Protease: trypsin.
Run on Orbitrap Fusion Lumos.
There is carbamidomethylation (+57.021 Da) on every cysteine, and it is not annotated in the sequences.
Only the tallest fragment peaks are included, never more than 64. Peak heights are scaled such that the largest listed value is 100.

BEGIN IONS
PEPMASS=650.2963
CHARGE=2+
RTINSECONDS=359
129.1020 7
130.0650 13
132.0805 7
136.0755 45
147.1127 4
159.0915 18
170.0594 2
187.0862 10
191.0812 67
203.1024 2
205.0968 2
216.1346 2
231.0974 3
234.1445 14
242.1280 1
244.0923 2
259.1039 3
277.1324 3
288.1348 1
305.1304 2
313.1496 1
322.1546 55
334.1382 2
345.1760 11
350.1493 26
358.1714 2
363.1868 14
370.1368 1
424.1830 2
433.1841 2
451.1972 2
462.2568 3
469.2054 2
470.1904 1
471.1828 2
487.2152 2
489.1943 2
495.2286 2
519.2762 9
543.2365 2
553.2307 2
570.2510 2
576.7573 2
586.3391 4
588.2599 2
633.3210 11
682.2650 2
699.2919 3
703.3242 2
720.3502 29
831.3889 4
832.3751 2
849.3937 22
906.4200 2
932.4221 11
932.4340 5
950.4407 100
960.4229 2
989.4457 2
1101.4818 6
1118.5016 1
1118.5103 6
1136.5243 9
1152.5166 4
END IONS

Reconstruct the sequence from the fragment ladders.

The precursor, m/z 650.2963 with charge state 2+, has neutral mass 1298.578 Da.

The y ladder begins at 19.018 (water plus a proton) and is read from the C-terminus:
y1 147.1127: +128.0949 = K
y2 234.1445: +87.0318 = S
y3 363.1868: +129.0423 = E
y4 462.2568: +99.0700 = V
y5 519.2762: +57.0194 = G
y6 633.3210: +114.0448 = N
y7 720.3502: +87.0292 = S
y8 849.3937: +129.0435 = E
y9 950.4407: +101.0470 = T
y10 1136.5243: +186.0836 = W
Step from the final y ion to the whole peptide (MH+): 163.06 = Y

b ladder, read from the N-terminal end, beginning with a proton (1.007):
b2 350.1493: +349.1420 = a gap (could be W + Y, in either order)
b3 451.1972: +101.0479 = T

The spectrum matches YWTESNGVESK, whose calculated mass is 1298.578 Da.

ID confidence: very high
Identified fragments:
y1	147.1127
y2	234.1445
y3	363.1868
y4	462.2568
y5	519.2762
y6	633.3210
y7	720.3502
y8	849.3937
y9	950.4407
y10	1136.5243
b2	350.1493
b3	451.1972
y1-H2O	129.1020
y2-H2O	216.1346
y3-H2O	345.1760
y7-NH3	703.3242
y8-H2O	831.3889
y8-NH3	832.3751
y9-H2O	932.4340
y10-H2O	1118.5103
b3-H2O	433.1841
a2	322.1546
internal-TE-CO	203.1024
internal-TE	231.0974
internal-SNG	259.1039
internal-WT	288.1348
internal-SNGV	358.1714
immonium Y	136.0755
immonium W	159.0915